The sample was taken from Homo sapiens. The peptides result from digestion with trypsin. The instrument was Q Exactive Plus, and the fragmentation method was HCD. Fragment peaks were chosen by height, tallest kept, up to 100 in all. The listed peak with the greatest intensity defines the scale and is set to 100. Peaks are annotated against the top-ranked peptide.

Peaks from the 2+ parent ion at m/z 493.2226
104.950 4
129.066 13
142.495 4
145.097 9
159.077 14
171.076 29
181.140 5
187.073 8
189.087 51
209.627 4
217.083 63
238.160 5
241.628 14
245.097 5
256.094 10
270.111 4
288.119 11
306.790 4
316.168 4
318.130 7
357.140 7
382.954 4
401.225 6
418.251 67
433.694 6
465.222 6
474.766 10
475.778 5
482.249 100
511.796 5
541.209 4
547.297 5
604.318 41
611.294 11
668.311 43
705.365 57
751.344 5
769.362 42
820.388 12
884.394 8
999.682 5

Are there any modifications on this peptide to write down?
Yes. Mods: oxidation on M7 and a heavy SILAC label on R9.

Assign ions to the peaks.
- y4, 482.249
- y4-CH4SO, 418.251
- b2, 217.083
- y7-CH4SO, 705.365
- a2, 189.087
- y6, 668.311
- y7, 769.362
- y6-CH4SO, 604.318
- int. TG, 159.077
- y4²⁺, 241.628
- y8-CH4SO, 820.388
- int. TGE, 288.119
- y5, 611.294
- int. GE, 187.073
- y8, 884.394
- b4-H2O, 357.140
- b3, 318.130
- y4-NH3, 465.222
- y8-H2O²⁺, 433.694
- y5-CH4SO, 547.297
- y2, 238.160
- y1, 181.140
- int. PM[Oxidation], 245.097
- y7-H2O, 751.344
- y4-CH4SO²⁺, 209.627
- int. TGE-H2O, 270.111

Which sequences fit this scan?
TDTGEPM[Oxidation]GR[Label:13C(6)]
Probability: 99%

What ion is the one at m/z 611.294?
m/z 611.294: y5, the last 5 residues (EPMGR), charge 1+.

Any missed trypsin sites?
The peptide contains none.